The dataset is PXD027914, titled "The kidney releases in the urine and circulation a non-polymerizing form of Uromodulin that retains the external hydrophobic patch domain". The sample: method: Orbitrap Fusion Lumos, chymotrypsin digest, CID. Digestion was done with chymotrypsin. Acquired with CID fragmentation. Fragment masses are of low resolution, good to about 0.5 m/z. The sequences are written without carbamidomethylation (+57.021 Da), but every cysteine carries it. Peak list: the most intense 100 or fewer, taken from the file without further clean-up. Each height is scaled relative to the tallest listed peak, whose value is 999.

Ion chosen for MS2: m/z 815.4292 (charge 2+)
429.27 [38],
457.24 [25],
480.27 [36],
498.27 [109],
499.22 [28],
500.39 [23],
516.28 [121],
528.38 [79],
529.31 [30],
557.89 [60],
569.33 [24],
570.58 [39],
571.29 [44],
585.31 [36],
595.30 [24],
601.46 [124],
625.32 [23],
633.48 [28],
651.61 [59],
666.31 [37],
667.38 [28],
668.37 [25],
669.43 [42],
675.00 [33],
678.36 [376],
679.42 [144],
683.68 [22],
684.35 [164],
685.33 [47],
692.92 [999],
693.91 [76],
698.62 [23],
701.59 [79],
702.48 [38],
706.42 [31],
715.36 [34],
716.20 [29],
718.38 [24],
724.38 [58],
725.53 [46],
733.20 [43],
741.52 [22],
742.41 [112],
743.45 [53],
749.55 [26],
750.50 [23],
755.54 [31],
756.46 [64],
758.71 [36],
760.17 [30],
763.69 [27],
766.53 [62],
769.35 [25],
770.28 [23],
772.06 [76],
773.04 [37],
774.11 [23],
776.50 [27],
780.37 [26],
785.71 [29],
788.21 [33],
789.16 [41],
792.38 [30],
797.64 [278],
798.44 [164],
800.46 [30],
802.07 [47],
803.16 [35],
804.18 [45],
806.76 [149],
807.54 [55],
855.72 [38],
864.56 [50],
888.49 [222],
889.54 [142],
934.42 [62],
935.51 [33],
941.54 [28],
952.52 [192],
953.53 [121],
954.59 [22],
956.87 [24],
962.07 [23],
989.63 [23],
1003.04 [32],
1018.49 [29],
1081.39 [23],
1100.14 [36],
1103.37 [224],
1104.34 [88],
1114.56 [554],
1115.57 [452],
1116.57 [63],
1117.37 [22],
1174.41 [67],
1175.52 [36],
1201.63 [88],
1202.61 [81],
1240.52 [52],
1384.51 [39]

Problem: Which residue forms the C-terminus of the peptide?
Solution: L/I = leucine or isoleucine.

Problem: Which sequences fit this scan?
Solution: LDVTSPEPLPTNHPL [firm, 99%]

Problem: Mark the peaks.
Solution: 429.27 = b4, 480.27 = y4, 498.27 = b5-H2O, 499.22 = b5-H2O M+1, 516.28 = b5, 585.31 = a6, 595.30 = b6-H2O, 601.46 = y11++, 678.36 = y6, 679.42 = y6 M+1, 724.38 = b7-H2O, 742.41 = b7, 743.45 = b7 M+1, 806.76 = prec-H2O++, 888.49 = y8, 889.54 = y8 M+1, 934.42 = b9-H2O, 935.51 = b9-H2O M+1, 952.52 = b9, 953.53 = b9 M+1, 1114.56 = y10, 1115.57 = y10 M+1, 1201.63 = y11, 1202.61 = y11 M+1